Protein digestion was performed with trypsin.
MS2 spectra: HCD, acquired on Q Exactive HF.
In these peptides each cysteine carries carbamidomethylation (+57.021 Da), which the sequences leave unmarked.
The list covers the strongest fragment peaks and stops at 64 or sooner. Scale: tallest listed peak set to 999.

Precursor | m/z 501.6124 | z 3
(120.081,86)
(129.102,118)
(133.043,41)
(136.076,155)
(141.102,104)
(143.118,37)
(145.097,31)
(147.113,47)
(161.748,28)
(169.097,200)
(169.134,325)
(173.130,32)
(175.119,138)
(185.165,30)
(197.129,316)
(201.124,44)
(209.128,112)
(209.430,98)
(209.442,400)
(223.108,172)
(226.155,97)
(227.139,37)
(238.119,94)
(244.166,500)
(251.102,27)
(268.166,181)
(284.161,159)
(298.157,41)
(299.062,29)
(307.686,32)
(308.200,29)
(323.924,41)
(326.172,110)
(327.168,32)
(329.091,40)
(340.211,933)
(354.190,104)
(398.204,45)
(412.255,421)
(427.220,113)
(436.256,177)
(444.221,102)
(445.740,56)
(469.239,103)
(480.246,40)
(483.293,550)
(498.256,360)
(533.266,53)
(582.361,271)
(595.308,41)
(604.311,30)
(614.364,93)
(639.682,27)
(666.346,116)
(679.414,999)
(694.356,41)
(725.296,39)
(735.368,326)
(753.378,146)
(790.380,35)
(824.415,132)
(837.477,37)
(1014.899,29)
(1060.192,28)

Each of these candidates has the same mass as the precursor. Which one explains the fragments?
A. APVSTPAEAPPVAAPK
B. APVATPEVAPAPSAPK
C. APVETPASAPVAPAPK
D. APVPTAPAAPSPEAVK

Answer: C
The b and y ion matches total 9 for A, 6 for B, 15 for C and 3 for D.

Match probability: 99%
Peak annotations: 679.414 [y7], 340.211 [y7++], 483.293 [y5], 244.166 [y2], 412.255 [y4], 498.256 [b5], 735.368 [b8-H2O], 169.134 [internal PV-CO], 197.129 [internal PV], 582.361 [y6], 169.097 [b2], 268.166 [b3], 436.256 [internal PVAPA], 753.378 [b8], 824.415 [b9], 129.102 [y1-H2O], 666.346 [b7], 427.220 [internal PVET], 326.172 [internal PVE], 141.102 [a2], 226.155 [y2-H2O], 147.113 [y1], 595.308 [b6], 480.246 [b5-H2O], 837.477 [y9], 227.139 [y2-NH3], 327.168 [internal PASA]